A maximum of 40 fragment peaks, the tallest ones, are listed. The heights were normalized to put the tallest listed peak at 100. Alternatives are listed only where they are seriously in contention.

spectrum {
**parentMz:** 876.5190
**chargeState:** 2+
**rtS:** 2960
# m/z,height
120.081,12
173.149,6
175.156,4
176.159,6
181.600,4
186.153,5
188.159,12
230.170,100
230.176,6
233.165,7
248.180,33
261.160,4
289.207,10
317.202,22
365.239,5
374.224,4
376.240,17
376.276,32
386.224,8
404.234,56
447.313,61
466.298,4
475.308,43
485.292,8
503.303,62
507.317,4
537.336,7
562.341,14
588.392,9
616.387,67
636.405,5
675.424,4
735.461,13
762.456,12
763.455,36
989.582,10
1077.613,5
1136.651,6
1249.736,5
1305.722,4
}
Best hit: (tmt)-SSVLFLNSLDAK(tmt)
Conf.: 0.99
Modified residues: a TMT 6/10/11-plex tag on the N-terminus and a TMT 6/10/11-plex tag on K12
Calculated monoisotopic mass: 1751.0235 Da
Protein's organism: Rattus norvegicus
Fragment annotation:
120.08	Imm-F
230.17	whole tag
233.17	int(LF-CO)
261.16	int(LF)
289.21	a1+
317.20	b1+
376.24	a2+
376.28	y1+
386.22	b2-H2O+
404.23	b2+
447.31	y2+
475.31	a3+
485.29	b3-H2O+
503.30	b3+
562.34	y3+
588.39	a4+
616.39	b4+
675.42	y4+
735.46	a5+
762.46	y5+
763.46	b5+
989.58	y7+
1077.61	b8+
1136.65	y8+
1249.74	y9+
1305.72	b10+

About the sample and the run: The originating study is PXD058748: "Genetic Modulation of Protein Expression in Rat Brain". Species of origin: Rattus norvegicus. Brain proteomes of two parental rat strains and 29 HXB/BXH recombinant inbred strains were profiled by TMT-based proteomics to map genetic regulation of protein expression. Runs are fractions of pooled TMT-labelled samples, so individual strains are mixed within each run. Sample conditions: material: whole brain. Proteins were digested with trypsin. Note that the data were acquired on Orbitrap Fusion with HCD fragmentation.